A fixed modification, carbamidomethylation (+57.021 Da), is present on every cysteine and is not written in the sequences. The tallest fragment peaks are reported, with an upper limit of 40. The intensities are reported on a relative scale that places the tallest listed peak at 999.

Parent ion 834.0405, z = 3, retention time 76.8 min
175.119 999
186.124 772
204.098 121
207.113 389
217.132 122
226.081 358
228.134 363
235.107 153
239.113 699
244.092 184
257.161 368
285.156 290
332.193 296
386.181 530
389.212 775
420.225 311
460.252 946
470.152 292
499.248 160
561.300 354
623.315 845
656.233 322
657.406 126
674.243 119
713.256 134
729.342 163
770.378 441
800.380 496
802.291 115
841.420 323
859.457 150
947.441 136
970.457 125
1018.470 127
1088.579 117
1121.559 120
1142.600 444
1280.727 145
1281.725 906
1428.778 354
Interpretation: ENEDWWAPSKDATEAFYAGKGQ, probability 90%
Mods: none
Molecular formula: C112H154N28O38
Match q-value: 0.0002
Fragment annotation: 204.098: y2, 226.081: b2-18, 244.092: b2, 257.161: internal AGK, 332.193: y3, 389.212: y4, 420.225: internal YAGK, 460.252: y5, 470.152: b4-18, 499.248: internal PSKDA, 623.315: y6, 656.233: b5-18, 674.243: b5, 770.378: y7, 841.420: y8, 970.457: y9

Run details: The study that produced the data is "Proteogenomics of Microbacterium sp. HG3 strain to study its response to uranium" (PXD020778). Sampled organism(s): Microbacterium sp. Enzyme: trypsin. Instrument: Q Exactive HF.